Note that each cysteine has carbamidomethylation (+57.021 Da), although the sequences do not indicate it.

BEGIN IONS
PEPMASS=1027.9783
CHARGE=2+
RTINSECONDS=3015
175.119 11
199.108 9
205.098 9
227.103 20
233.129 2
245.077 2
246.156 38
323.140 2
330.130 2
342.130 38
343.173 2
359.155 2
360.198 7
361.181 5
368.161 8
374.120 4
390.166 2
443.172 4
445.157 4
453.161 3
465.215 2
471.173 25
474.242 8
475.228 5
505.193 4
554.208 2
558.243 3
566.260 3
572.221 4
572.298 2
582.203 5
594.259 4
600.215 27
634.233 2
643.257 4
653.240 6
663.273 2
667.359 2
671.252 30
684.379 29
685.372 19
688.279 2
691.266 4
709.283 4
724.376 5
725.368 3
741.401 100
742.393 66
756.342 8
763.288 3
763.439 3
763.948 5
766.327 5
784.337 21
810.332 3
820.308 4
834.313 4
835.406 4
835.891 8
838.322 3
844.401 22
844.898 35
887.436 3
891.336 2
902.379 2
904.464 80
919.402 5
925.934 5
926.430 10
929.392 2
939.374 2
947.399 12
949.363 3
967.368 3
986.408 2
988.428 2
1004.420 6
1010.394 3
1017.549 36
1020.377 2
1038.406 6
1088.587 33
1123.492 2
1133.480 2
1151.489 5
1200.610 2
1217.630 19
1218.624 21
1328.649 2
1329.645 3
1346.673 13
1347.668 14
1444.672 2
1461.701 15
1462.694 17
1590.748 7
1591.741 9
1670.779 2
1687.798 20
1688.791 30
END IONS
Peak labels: 175.119 = y1; 246.156 = y2; 360.198 = y3; 474.242 = y4; 684.379 = y6; 741.401 = y7; 904.464 = y8; 1017.549 = y9; 1088.587 = y10; 1217.630 = y11; 1346.673 = y12; 1461.701 = y13; 1590.748 = y14; 1687.798 = y15; 844.401 = y15^2; 925.934 = y16^2; 205.098 = b2; 368.161 = b3; 465.215 = b4; 594.259 = b5; 709.283 = b6; 838.322 = b7; 967.368 = b8; 1038.406 = b9; 1151.489 = b10; 343.173 = y3-17; 667.359 = y6-17; 724.376 = y7-17; 887.436 = y8-17; 1200.610 = y11-17; 1328.649 = y12-18; 1329.645 = y12-17; 1444.672 = y13-17; 1670.779 = y15-17; 835.891 = y15-17^2; 691.266 = b6-18; 820.308 = b7-18; 949.363 = b8-18; 1133.480 = b10-18; 566.260 = a5; 810.332 = a7; 939.374 = a8; 1123.492 = a10; 199.108 = int. PE-28; 227.103 = int. PE; 245.077 = int. ED; 330.130 = int. EEA; 342.130 = int. PED; 374.120 = int. EDE; 390.166 = int. YPE; 445.157 = int. DEEA; 471.173 = int. PEDE; 505.193 = int. YPED; 600.215 = int. PEDEE; 671.252 = int. PEDEEA; 685.372 = y6 13C; 725.368 = y7-17 13C; 742.393 = y7 13C; 844.898 = y15^2 13C; 926.430 = y16^2 13C; 1218.624 = y11 13C; 1347.668 = y12 13C; 1462.694 = y13 13C; 1591.741 = y14 13C; 1688.791 = y15 13C
Peptide candidates:
1. FGYPEDEEALYGPLNNAR | 99%
Calculated monoisotopic mass: 2053.9381 Da
Precursor error: +1.9 ppm
Share of listed intensity explained: 86%
Protein: Salicylaldehyde dehydrogenase (GPY51_03970, A0A6L9JIT4)
Location: 312-329
Taxon: Photorhabdus laumondii
Precursor neutral mass: 2053.942 Da

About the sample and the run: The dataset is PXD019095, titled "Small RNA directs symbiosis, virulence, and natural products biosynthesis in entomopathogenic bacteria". organism=Photorhabdus laumondii. The proteins were cleaved with trypsin. Which instrument? Q Exactive.